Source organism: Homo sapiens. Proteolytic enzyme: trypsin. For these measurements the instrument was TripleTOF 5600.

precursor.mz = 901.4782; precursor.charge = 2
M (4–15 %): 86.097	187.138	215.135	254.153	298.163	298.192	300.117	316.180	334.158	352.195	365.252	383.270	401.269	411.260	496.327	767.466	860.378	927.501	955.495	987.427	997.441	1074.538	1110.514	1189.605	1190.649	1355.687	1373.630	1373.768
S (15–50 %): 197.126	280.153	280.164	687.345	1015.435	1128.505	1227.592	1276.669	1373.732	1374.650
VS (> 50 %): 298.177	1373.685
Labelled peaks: y4 at 496.327, y7 at 767.466, y8 at 927.501, y10 at 1189.605, y12 at 1373.685, y12++ at 687.345, b2 at 215.135, y12-H2O at 1355.687, b2-H2O at 197.126, b3-H2O at 298.177, b4-H2O at 411.260, int PSD at 300.117, int LTH at 352.195, imm L/I at 86.097
Interpretation: LTTLPSDFC[Carbamidomethyl]GLTHLVK (confidence 0.90)
Modifications: carbamidomethylation on C9 | Theoretical neutral mass: 1800.9444 Da | Mass error: -1.4 ppm | Intensity explained: 42% | Neutral mass: 1800.942 Da | Residues the ladder does not order: L1-T2, T3-L4, P5-S6, D7-F8, G10-T12, H13-K16